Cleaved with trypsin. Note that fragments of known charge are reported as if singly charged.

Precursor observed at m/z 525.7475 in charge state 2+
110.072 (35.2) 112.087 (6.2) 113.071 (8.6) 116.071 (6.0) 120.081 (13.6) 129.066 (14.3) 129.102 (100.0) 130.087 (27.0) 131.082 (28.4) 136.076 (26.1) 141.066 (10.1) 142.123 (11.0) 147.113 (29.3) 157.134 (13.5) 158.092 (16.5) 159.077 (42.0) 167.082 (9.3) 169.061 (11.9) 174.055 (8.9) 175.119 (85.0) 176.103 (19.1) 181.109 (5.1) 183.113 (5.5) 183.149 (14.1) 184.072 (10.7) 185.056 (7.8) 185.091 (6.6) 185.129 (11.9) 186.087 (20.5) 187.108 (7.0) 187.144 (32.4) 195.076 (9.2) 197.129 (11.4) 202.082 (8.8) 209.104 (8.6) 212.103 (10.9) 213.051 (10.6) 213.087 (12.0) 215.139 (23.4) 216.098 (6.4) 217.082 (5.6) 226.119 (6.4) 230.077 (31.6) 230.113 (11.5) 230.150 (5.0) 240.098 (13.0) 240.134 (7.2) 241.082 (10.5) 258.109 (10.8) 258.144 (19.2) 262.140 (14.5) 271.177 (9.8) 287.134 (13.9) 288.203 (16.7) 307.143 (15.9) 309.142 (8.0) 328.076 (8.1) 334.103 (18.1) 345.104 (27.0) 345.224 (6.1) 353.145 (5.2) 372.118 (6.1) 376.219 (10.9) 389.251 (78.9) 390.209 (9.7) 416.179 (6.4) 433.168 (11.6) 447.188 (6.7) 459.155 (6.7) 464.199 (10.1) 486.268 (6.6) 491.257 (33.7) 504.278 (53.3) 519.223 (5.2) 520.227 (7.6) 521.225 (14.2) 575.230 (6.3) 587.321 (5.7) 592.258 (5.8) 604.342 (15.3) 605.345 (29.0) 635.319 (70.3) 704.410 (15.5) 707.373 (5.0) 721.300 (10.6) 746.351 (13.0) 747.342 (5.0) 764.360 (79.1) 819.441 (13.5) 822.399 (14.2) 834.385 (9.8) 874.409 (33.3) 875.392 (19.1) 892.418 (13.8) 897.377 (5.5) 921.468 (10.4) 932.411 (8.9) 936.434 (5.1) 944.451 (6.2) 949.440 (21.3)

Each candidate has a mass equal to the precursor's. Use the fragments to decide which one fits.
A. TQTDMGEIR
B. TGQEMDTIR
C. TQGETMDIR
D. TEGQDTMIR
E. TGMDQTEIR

B
The number of matched b and y ions is 4 for A, 11 for B, 8 for C, 5 for D and 5 for E.

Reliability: near certain
Interpreted peaks: 112.087 imm. R-NH3, 131.082 a2, 141.066 b2-H2O, 158.092 y1-NH3, 159.077 b2, 175.119 y1, 271.177 y2-NH3, 287.134 b3, 288.203 y2, 389.251 y3, 416.179 b4, 486.268 y4-H2O, 504.278 y4, 635.319 y5, 746.351 y6-H2O, 764.360 y6, 874.409 y7-H2O, 875.392 y7-NH3, 892.418 y7, 932.411 y8-NH3, 949.440 y8